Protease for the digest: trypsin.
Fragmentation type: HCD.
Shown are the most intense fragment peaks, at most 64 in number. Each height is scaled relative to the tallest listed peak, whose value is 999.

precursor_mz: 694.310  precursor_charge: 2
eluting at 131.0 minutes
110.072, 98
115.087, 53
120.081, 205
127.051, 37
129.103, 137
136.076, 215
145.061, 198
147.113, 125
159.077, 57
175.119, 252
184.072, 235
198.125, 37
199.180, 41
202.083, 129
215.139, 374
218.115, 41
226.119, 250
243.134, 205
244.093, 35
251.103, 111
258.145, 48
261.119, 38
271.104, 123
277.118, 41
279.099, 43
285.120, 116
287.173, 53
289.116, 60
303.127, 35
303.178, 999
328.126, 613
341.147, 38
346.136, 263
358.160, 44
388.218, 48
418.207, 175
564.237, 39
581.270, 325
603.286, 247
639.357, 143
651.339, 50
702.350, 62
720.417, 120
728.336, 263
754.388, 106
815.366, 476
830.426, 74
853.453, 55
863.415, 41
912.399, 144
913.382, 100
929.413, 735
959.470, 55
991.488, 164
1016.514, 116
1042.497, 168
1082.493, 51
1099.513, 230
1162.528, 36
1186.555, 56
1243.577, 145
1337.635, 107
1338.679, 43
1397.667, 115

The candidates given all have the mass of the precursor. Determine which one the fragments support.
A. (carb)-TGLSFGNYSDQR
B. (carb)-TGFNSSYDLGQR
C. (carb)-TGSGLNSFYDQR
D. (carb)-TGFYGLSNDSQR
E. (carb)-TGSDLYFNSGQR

C, i.e. (carb)-TGSGLNSFYDQR. Series b and y, matched ions: 7 for A, 6 for B, 15 for C, 6 for D and 8 for E.

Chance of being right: 0.90
Matched peaks: immonium F 120.081 | immonium Y 136.076 | b1 145.061 | y1 175.119 | b2-H2O 184.072 | b2 202.083 | DQ internal 244.093 | YD-CO internal 251.103 | SGL internal 258.145 | a3 261.119 | b3-H2O 271.104 | YD internal 279.099 | b3 289.116 | y2 303.178 | b4-H2O 328.126 | b4 346.136 | y3 418.207 | y4-NH3 564.237 | y4 581.270 | y5 728.336 | y6 815.366 | y7-NH3 912.399 | y7 929.413 | y8 1042.497 | y9-NH3 1082.493 | y9 1099.513 | y10 1186.555 | y11 1243.577